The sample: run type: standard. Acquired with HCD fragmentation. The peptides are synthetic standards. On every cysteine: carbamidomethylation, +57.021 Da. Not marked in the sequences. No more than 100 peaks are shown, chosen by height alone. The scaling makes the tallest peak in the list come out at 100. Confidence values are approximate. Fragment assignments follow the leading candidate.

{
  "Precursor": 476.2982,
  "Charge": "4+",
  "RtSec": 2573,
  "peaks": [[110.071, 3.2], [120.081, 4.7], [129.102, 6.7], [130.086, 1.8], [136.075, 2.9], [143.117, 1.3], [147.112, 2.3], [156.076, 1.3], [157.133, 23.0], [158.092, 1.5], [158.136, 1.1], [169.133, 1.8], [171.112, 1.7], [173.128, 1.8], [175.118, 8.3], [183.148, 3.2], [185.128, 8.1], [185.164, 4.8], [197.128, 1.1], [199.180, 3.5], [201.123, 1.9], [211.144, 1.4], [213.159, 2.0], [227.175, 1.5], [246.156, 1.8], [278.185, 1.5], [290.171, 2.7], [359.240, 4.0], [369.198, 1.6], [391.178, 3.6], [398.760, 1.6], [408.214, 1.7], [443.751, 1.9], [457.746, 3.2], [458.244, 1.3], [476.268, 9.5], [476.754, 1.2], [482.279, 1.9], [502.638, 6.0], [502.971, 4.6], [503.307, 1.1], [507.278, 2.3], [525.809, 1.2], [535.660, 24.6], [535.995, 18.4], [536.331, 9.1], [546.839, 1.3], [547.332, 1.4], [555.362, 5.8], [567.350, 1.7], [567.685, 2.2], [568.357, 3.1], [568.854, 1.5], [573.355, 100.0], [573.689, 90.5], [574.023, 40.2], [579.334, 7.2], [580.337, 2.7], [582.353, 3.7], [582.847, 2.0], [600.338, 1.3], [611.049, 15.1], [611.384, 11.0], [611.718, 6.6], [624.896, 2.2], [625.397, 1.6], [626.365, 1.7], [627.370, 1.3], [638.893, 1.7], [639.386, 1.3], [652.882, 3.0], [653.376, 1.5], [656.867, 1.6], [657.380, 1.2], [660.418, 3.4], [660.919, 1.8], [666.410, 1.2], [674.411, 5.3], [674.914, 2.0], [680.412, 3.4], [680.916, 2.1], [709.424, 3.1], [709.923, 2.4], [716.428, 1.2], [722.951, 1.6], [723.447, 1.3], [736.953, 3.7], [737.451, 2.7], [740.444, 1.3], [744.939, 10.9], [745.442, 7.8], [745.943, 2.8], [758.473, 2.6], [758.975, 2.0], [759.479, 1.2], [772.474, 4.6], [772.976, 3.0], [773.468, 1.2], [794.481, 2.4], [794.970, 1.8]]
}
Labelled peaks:
  573.355 y16 3+
  573.689 y16 3+ iso1
  574.023 y16 3+ iso2
  535.660 y15 3+
  157.133 a2
  535.995 y15 3+ iso1
  611.049 y17 3+
  611.384 y17 3+ iso1
  744.939 y14-NH3 2+
  536.331 y15 3+ iso2
  175.118 y1
  185.128 b2
  745.442 y14-NH3 2+ iso1
  611.718 y17 3+ iso2
  502.638 y14 3+
  555.362 y5
  674.411 b13 2+
  185.164 internal-LV-CO
  502.971 y14 3+ iso1
  772.474 b15 2+
  359.240 y3
  199.180 internal-LL-CO
  680.412 y7-NH3
  709.424 y13-NH3 2+
  772.976 b15 2+ iso1
  652.882 y12-NH3 2+
  745.943 y14-NH3 2+ iso2
  709.923 y13-NH3 2+ iso1
  794.481 y15-NH3 2+
  674.914 b13 2+ iso1
  213.159 internal-LV
  201.123 internal-LS
  246.156 y2
  173.128 internal-LS-CO
  169.133 internal-PV-CO
  638.893 b12 2+
  171.112 internal-VA
  278.185 y5 2+
  227.175 internal-LL
  158.092 y1-NH3
  143.117 internal-VA-CO
  503.307 y14 3+ iso2
  197.128 internal-PV
  158.136 a2 iso1
Leading candidate: ALLVALSRRPQAAPVLAR, 0.99
Modifications: none
Formula: C85H152N28O21
Calculated mass: 1901.1687 Da
Precursor error: -2.6 ppm
Share of listed intensity explained: 78%
Cleavages seen: 9 of 17
Measured neutral mass: 1901.164 Da